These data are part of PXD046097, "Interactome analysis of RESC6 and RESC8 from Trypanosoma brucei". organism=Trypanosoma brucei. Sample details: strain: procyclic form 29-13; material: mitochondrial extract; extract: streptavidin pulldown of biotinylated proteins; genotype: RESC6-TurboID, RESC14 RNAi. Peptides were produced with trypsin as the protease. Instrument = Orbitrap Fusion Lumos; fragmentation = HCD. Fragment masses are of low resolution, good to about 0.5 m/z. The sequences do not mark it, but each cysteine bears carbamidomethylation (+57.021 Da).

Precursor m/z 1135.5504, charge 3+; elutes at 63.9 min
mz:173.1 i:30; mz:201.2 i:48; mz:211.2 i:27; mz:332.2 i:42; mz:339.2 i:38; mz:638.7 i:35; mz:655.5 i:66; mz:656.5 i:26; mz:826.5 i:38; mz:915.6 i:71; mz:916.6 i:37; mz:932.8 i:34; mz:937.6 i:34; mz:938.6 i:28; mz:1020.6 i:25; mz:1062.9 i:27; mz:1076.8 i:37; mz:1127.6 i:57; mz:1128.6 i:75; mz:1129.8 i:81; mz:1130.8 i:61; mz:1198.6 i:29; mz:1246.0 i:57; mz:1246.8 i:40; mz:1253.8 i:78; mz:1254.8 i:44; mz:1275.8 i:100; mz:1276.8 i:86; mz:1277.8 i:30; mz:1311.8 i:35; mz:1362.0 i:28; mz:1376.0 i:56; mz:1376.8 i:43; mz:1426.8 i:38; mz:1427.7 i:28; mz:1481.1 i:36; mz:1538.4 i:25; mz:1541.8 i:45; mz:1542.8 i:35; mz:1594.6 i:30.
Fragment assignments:
y3	332.2
y6	655.5
y8	915.6
y11	1253.8
y16^2	932.8
b2	201.2
b8	826.5
b11	1127.6
b12	1198.6
b13	1311.8
b14	1426.8
b15	1541.8
b20^2	1076.8
b23^2	1246.0
b27^2	1481.1
b29^2	1594.6
a2	173.1
b25^2 or y25^2	1376.0
prec-18^3	1129.8
y8 M+1	916.6
y11 M+1	1254.8
b14 M+1	1427.7
b15 M+1	1542.8
Likeliest peptide: SLLPSRGDEGDAIDDGEECIPLQPYPLLNAK + a sodium ion in place of a proton (+21.982 Da) (site open)
Certainty: tentative
Could also be: none in contention